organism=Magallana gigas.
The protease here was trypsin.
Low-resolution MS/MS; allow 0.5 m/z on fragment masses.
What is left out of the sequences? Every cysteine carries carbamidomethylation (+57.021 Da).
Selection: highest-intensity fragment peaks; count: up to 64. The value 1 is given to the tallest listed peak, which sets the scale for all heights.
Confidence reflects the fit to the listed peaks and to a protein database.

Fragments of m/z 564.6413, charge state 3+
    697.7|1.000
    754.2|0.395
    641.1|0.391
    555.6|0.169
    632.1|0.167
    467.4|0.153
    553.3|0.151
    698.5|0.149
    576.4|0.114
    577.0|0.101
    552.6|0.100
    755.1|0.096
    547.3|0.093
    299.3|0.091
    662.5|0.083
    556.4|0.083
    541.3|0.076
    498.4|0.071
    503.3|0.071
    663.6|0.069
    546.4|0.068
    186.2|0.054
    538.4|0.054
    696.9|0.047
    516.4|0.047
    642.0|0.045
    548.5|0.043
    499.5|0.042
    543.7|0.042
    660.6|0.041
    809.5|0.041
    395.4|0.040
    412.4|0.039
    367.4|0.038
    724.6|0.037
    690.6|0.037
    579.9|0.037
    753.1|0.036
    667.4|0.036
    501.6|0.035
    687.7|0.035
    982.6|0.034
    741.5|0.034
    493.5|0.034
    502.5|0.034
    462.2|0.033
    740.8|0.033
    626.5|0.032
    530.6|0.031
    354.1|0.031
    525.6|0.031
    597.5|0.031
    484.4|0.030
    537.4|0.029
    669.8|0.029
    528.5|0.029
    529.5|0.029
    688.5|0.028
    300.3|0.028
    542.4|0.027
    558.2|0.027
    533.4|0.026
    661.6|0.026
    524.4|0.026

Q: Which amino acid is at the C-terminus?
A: Lysine, i.e. K.

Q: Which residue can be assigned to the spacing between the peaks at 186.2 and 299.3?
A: Taking the difference yields 113.1, in agreement with leucine or isoleucine (L/I), residue mass 113.1.

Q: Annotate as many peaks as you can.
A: 641.1 y11 2+, 697.7 y12 2+, 754.2 y13 2+, 186.2 b2, 299.3 b3, 412.4 b4, 541.3 b5, 662.5 y6-NH3, 632.1 y11-H2O 2+ or b11 2+

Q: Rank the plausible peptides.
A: ANILEPDIFHLNPAK
Match probability: 99%
Lower-ranked matches: none in contention